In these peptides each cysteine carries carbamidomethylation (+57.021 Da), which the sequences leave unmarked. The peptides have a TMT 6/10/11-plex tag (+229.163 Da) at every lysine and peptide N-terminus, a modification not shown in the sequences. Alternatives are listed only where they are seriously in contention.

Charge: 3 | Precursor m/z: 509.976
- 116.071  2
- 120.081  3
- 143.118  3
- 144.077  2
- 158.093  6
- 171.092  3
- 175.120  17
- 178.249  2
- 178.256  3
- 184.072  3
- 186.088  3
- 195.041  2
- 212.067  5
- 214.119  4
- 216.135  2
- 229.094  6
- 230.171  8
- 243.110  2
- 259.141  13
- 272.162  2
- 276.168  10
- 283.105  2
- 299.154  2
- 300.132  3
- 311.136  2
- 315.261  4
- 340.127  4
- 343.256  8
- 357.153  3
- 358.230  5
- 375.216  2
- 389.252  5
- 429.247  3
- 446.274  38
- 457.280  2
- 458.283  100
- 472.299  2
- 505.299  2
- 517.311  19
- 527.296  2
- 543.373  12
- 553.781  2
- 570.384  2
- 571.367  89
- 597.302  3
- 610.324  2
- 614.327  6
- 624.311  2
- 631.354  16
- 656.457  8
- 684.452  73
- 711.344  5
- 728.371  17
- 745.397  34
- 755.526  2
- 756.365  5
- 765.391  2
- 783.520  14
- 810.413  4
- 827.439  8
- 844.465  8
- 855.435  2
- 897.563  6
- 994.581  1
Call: IDILVNNAGITR (99%)
PTMs: only the fixed ones | Molecular formula: C64[13C]4H119N18[15N]O20 | Organism: Desulfitobacterium hafniense | Measured neutral mass: 1526.906 Da
Interpreted peaks: 458.283 is b2, 571.367 is b3, 684.452 is b4, 446.274 is y4, 745.397 is y7, 517.311 is y5, 175.120 is y1, 728.371 is y7-NH3, 631.354 is y6, 783.520 is b5, 259.141 is y2-NH3, 543.373 is a3, 276.168 is y2, 656.457 is a4, 230.171 is whole tag, 343.256 is b1, 827.439 is y8-NH3, 844.465 is y8, 897.563 is b6, 229.094 is int. NN, 614.327 is y6-NH3, 158.093 is y1-NH3, 389.252 is y3, 214.119 is int. VN, 315.261 is a1, 300.132 is int. NNA, 357.153 is int. NNAG, 186.088 is int. NA, 429.247 is y4-NH3, 243.110 is int. NAG, 272.162 is int. GIT, 755.526 is a5, 994.581 is b7-NH3

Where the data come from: Source organism: Desulfitobacterium hafniense DCB-2. Sample conditions: strain: DCB-2; material: cells; extract: OFF-Gel peptide fraction; fraction: 03. The protease here was trypsin. The spectra come from Orbitrap Fusion Lumos, and fragmentation was by HCD.